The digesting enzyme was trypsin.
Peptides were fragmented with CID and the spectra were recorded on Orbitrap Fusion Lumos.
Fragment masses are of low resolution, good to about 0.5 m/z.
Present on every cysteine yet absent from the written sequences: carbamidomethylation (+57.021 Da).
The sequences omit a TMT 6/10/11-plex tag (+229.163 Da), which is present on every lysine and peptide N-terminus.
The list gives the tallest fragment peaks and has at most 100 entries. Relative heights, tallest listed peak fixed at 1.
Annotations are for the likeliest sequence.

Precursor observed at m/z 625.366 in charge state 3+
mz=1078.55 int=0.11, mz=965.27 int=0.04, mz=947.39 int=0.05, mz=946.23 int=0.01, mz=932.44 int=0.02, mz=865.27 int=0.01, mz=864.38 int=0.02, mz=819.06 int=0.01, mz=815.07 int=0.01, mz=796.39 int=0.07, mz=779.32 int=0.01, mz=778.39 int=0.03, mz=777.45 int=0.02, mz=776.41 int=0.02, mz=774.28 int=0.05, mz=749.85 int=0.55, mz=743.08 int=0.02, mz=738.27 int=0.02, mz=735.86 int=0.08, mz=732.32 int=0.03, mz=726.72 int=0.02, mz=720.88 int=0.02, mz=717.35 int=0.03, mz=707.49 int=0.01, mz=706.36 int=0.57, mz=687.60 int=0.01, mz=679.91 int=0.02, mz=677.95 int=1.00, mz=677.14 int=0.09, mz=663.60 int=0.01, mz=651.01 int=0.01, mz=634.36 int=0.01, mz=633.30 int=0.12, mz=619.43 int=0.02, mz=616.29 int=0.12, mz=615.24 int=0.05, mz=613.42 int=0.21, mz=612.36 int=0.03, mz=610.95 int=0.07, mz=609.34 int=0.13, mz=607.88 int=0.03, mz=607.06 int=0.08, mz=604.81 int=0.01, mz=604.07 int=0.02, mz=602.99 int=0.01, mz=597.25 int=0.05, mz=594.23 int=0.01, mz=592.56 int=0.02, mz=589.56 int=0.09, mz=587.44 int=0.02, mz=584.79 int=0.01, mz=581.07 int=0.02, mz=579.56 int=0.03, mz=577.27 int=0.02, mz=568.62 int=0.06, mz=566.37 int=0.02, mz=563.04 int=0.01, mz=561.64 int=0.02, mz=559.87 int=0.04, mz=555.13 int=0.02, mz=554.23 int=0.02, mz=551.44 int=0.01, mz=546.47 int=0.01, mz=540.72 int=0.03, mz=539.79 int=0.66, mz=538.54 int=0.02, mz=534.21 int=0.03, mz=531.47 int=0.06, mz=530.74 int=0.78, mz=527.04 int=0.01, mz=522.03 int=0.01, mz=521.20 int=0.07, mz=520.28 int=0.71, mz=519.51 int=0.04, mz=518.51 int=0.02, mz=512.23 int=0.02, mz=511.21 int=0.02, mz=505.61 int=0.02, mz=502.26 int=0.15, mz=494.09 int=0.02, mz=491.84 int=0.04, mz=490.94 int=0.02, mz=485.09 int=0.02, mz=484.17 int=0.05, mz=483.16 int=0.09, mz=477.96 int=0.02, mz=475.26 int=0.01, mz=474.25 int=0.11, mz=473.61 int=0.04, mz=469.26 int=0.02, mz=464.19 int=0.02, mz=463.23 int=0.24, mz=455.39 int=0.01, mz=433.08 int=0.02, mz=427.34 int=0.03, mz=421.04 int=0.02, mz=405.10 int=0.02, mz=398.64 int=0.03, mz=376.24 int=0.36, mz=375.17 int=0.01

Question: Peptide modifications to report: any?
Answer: None to report.

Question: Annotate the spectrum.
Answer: y1 376.24, y2 463.23, y3 520.28, y4 633.30, y5 796.39, y5 2+ 398.64, b5 717.35, b6 864.38, b7 2+ 483.16, b8 1078.55, b8 2+ 539.79, b10 2+ 677.95, b12 2+ 749.85, y3-H2O 502.26, y4-NH3 616.29, b7-H2O 2+ 474.25, b8-H2O 2+ 530.74, b11 2+ or y11 2+ 706.36, y4 isotope 634.36, b6 isotope 865.27

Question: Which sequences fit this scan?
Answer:
#1 AYGPVFTLYLGSK 0.99